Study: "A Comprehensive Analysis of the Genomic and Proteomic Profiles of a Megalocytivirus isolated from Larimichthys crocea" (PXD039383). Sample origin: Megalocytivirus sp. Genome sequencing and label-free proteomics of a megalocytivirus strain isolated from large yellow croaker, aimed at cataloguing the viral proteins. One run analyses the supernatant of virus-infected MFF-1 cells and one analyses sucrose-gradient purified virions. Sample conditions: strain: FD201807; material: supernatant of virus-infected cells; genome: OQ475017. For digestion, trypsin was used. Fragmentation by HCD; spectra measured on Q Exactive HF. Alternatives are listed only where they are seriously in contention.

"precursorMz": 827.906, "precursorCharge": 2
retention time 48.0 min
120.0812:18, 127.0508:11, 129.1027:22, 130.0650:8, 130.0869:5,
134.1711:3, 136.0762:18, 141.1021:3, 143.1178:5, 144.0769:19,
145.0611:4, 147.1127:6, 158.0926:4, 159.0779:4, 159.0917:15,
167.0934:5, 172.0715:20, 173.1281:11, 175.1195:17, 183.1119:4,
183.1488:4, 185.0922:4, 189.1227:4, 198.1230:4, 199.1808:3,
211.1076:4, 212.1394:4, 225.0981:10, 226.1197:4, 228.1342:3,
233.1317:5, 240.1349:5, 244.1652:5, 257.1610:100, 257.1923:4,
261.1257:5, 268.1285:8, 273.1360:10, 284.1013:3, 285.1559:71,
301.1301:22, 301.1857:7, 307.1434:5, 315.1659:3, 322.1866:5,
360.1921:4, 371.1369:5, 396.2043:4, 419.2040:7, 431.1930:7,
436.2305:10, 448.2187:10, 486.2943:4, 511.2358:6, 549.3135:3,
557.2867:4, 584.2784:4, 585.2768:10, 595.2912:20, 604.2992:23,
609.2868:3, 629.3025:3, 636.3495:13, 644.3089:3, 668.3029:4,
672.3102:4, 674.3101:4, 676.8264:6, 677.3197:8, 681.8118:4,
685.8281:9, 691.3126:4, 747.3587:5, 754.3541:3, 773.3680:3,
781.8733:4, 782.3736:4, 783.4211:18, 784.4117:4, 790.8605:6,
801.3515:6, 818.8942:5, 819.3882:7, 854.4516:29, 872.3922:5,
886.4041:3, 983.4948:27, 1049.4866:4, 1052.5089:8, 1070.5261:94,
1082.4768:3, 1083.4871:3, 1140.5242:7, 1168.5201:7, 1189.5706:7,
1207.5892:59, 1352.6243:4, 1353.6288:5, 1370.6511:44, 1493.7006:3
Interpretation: [Carbamidomethyl]-NLYHSEAFSINFR
Match confidence: 0.85
Next best: none
Modifications: carbamidomethylation on the N-terminus
Formula: C75H107N21O22
Matched intensity: 72%
Bond coverage: 12 of 12
Protein's organism: Bos taurus
Stretches of unproven order: none
Peak labels: 257.1610 is a_2, 1070.5261 is y_9, 285.1559 is b_2, 1207.5892 is y_10, 1370.6511 is y_11, 854.4516 is y_7, 983.4948 is y_8, 604.2992 is y_10++, 301.1301 is int YH, 172.0715 is b_1, 595.2912 is y_10-H2O++, 144.0769 is a_1, 120.0812 is F immonium, 783.4211 is y_6, 136.0762 is Y immonium, 175.1195 is y_1, 636.3495 is y_5, 273.1360 is int YH-CO, 585.2768 is b_4, 448.2187 is b_3, 225.0981 is int HS, 436.2305 is y_3, 685.8281 is y_11++, 1052.5089 is y_9-H2O, 677.3197 is y_11-NH3++, 268.1285 is b_2-NH3, 819.3882 is p-NH3++, 1189.5706 is y_10-H2O, 431.1930 is b_3-NH3, 419.2040 is y_3-NH3, 801.3515 is b_6, 676.8264 is y_11-H2O++, 872.3922 is b_7, 322.1866 is y_2, 818.8942 is p-H2O++, 1353.6288 is y_11-NH3, 158.0926 is y_1-NH3, 557.2867 is a_4, 672.3102 is b_5, 228.1342 is int IN, 549.3135 is y_4, 315.1659 is int SIN